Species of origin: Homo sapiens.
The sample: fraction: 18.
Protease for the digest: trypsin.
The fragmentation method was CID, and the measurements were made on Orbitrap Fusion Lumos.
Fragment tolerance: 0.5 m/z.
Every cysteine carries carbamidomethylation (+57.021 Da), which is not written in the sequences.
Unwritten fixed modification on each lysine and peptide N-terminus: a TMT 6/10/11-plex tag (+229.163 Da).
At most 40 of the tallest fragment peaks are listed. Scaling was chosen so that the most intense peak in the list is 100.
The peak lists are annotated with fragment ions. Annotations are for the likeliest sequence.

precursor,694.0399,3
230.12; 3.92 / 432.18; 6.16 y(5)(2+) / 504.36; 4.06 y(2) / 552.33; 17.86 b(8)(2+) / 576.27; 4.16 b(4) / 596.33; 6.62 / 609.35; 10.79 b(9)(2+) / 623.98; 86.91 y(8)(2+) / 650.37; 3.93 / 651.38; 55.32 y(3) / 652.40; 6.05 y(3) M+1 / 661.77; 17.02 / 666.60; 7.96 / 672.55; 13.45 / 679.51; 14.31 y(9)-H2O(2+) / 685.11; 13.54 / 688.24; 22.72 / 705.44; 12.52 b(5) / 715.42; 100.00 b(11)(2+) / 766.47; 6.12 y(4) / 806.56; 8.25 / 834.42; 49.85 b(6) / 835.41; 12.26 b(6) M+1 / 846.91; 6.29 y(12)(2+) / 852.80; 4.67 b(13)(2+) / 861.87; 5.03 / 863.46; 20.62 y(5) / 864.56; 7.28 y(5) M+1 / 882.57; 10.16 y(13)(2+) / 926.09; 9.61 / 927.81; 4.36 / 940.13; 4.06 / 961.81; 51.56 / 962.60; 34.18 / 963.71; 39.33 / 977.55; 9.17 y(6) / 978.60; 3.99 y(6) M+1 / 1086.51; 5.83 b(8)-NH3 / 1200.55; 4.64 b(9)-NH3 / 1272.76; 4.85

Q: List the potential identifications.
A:
- SASTEELRNPDFQK 0.99

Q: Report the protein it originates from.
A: KN motif and ankyrin repeat domain-containing protein 1 (KANK1, Q14678), residues 879 to 892.

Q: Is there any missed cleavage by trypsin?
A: The sequence shows 1: after R8.

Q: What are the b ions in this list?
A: b4, b5, b6, b8, b9, b11 and b13.

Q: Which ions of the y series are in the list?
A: y2, y3, y4, y5, y6, y8, y12 and y13.